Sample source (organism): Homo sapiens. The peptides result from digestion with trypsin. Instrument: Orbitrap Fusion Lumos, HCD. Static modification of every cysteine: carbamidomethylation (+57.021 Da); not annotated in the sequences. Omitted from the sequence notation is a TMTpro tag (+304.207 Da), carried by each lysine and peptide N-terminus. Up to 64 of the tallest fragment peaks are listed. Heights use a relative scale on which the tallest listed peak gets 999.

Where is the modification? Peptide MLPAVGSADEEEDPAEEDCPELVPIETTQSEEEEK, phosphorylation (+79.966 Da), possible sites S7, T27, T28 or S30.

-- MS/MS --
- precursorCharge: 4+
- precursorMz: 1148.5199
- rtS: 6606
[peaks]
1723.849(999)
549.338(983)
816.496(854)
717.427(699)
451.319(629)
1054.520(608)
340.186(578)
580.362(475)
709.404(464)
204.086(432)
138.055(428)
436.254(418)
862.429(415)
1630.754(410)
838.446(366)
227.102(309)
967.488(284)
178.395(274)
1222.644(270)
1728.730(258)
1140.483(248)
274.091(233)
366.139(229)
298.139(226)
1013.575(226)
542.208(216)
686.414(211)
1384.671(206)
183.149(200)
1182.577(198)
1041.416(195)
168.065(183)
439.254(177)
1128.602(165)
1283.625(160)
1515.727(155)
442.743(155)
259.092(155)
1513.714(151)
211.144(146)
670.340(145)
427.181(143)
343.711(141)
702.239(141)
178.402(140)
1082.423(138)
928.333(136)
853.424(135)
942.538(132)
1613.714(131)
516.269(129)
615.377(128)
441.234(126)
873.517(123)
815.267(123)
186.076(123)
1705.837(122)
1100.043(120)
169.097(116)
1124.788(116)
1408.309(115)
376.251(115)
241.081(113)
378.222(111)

A fit to y12²⁺ at 862.429, y12 at 1723.849 and b13 at 1728.730 is obtained with S7 and not with T27. Ion(s) y12²⁺ at 862.429, y12 at 1723.849 and b13 at 1728.730: match for S7, no match for T28. S7 accounts for y12²⁺ at 862.429, y6 at 1054.520 and y12 at 1723.849, which S30 cannot do. It is on S7, making the peptide MLPAVGS[Phospho]ADEEEDPAEEDCPELVPIETTQSEEEEK.

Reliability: 99%
Assignments: 451.319 [y1] | 580.362 [y2] | 709.404 [y3] | 838.446 [y4] | 967.488 [y5] | 1054.520 [y6] | 1182.577 [y7] | 1283.625 [y8] | 1384.671 [y9] | 1513.714 [y10] | 1723.849 [y12] | 862.429 [y12²⁺] | 436.254 [b1] | 549.338 [b2] | 717.427 [b4] | 816.496 [b5] | 873.517 [b6] | 1613.714 [b12] | 1728.730 [b13] | 1705.837 [y12-H2O] | 853.424 [y12-H2O²⁺] | 942.538 [b7-H3PO4] | 1013.575 [b8-H3PO4] | 1128.602 [b9-H3PO4] | 1515.727 [b12-H3PO4] | 1630.754 [b13-H3PO4] | 169.097 [internal PA] | 183.149 [internal LP-CO] | 211.144 [internal LP] | 227.102 [internal PE] | 241.081 [internal EE-H2O] | 259.092 [internal EE] | 298.139 [internal PAE] | 340.186 [internal PEL] | 427.181 [internal PAEE] | 439.254 [internal PELV] | 441.234 [internal PIET] | 542.208 [internal PAEED] | 670.340 [internal PIETTQ] | 702.239 [internal PAEEDC]